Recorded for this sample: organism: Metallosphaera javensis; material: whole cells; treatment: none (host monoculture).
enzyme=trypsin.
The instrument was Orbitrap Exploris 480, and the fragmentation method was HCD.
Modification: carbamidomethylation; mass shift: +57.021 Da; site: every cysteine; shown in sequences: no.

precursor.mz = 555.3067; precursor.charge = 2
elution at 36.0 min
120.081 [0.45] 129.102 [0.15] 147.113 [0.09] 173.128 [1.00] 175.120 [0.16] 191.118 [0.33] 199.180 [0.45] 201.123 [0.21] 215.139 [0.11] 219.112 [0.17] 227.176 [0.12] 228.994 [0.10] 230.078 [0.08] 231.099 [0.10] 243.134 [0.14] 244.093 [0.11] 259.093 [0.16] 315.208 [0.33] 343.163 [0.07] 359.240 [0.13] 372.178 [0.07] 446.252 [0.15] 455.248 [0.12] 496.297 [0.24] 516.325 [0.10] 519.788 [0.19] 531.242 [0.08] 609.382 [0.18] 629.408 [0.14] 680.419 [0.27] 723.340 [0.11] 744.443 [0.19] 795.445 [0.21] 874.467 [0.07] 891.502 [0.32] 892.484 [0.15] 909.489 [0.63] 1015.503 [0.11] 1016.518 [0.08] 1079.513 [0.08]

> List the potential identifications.
SINDALHALR, 99%

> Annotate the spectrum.
173.128 a(2), 175.120 y(1), 201.123 b(2), 230.078 internal ND, 343.163 internal IND, 359.240 y(3), 455.248 y(8)++, 496.297 y(4), 609.382 y(5), 680.419 y(6), 795.445 y(7), 909.489 y(8)

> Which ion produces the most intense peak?
The ion a(2) accounts for m/z 173.128: the first 2 residues (SI), charge 1+, minus CO.